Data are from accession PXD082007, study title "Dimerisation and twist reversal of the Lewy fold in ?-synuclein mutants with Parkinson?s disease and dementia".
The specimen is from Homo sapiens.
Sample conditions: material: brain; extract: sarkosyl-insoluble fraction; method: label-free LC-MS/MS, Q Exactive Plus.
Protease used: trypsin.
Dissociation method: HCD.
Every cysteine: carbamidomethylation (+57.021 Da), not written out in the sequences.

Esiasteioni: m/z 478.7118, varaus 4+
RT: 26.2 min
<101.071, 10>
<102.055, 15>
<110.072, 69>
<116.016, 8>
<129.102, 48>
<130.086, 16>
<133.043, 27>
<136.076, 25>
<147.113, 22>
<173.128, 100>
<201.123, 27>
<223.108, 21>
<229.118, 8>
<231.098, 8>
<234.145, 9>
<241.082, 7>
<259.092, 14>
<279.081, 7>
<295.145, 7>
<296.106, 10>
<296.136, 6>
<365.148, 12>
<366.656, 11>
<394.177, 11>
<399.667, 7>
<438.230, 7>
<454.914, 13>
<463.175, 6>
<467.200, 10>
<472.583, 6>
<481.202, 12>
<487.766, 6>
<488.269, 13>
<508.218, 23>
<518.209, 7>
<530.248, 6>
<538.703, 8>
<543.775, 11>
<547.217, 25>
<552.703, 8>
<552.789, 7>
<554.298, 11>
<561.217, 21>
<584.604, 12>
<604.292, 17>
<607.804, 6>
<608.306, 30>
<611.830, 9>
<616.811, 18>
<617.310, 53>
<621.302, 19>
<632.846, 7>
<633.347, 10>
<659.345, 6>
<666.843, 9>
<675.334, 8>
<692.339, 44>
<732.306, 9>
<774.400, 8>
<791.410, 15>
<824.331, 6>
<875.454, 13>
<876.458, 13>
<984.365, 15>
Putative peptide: CYRCGETGHVAINCSK 0.99
Modified residues: only the fixed ones
Chemical formula: C76H122N26O26S3
Theoretical neutral mass: 1910.8186 Da
Explained intensity: 42%
Bonds covered: 11 of 15
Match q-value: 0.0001
From protein: CCHC-type zinc finger nucleic acid binding protein (CNBP, P62633)
Taxon: Homo sapiens
Order taken from the database: R3-E6, T7-G8
Peaks accounted for:
- immonium E, 102.06
- immonium H, 110.07
- y1-H2O, 129.10
- y1-NH3, 130.09
- a1, 133.04
- immonium Y, 136.08
- y1, 147.11
- y2, 234.15
- a2, 296.11
- internal TGH, 296.14
- y3, 394.18
- b3-NH3, 463.18
- y4, 508.22
- y14^3+, 530.25
- y10^2+, 543.78
- b9-NH3^2+, 552.70
- b9^2+, 561.22
- y15^3+, 584.60
- y5, 621.30
- y6, 692.34
- y7, 791.41
- b8, 984.37